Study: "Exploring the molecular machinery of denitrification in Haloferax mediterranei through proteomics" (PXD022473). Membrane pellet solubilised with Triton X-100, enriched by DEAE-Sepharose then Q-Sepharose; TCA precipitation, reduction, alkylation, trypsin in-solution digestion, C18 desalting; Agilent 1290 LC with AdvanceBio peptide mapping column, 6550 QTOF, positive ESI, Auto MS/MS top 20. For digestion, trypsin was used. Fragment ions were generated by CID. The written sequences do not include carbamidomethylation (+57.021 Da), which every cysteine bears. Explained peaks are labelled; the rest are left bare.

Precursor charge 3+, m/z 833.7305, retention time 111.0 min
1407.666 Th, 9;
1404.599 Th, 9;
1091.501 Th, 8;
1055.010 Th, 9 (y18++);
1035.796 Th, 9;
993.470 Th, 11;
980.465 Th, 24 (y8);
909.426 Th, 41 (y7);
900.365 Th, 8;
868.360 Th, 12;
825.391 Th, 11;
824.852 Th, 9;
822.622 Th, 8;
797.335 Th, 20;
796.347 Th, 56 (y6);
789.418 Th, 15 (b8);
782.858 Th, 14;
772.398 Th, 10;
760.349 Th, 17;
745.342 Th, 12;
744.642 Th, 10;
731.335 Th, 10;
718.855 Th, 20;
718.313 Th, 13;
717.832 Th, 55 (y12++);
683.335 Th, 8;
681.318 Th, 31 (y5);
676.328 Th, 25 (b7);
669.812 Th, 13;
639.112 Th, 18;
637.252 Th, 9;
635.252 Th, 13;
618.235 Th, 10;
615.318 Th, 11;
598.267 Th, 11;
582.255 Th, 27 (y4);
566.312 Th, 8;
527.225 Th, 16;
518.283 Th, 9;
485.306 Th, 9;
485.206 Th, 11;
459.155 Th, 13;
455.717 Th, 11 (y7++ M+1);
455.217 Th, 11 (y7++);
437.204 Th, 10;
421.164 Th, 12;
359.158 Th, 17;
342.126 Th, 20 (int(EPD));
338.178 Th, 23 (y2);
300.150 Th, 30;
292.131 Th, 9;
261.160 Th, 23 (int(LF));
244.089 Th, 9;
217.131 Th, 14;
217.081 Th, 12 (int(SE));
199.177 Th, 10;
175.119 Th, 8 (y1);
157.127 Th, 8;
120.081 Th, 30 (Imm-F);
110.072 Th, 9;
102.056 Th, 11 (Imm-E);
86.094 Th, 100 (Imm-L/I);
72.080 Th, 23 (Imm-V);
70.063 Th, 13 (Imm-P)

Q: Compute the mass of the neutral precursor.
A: 2498.170 Da [(m/z − 1.00728) × 3].

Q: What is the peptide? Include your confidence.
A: GVFSEGVLFEPDELAIDVDEYR (prob. 99%)

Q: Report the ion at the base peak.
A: That peak, m/z 86.094, is Imm-L/I: the immonium ion of leucine or isoleucine.